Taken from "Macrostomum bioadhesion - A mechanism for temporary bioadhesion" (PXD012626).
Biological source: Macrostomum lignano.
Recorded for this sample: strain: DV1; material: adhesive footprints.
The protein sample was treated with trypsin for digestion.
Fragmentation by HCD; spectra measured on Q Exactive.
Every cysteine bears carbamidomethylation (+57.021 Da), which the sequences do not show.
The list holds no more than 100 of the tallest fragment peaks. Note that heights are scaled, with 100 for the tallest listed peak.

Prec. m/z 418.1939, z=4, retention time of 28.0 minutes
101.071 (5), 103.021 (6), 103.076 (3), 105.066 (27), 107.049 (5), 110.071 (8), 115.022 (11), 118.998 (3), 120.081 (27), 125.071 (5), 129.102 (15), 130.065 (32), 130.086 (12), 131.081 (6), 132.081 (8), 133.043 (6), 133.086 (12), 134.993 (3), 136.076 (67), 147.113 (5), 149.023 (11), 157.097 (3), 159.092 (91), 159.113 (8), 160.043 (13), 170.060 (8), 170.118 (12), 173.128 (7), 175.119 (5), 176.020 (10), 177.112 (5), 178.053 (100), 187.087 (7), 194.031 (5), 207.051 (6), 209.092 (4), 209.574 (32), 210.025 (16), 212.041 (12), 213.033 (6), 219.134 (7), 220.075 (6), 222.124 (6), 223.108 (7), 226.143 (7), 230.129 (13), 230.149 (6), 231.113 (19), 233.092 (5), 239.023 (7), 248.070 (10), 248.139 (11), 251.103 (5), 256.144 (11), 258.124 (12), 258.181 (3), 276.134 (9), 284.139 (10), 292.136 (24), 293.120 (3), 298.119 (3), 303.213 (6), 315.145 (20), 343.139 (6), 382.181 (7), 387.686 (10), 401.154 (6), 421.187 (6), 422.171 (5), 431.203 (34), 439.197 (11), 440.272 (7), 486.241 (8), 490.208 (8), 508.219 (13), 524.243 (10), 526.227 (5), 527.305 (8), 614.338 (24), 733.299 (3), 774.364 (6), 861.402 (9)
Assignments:
101.071  a1
110.071  H immonium
120.081  F immonium
129.102  y1-H2O
130.086  y1-NH3
133.043  C(cam) immonium
136.076  Y immonium
147.113  y1
159.092  W immonium
248.139  a2
258.124  b2-H2O
276.134  b2
303.213  y2
382.181  y9+++
387.686  y6++
421.187  b3-H2O
422.171  b3-NH3
431.203  y7++
439.197  b3
440.272  y3
508.219  b4-H2O
524.243  y8++
526.227  b4
527.305  y4
614.338  y5
774.364  y6
861.402  y7
Match: QFYSPWSCSSHRK, probability 0.99
Modifications: only the fixed ones | Precursor error: -0.1 ppm | Bonds covered: 11 of 12 | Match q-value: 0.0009 | Precursor neutral mass: 1668.746 Da | Order not fixed by the main ion series: Q1-F2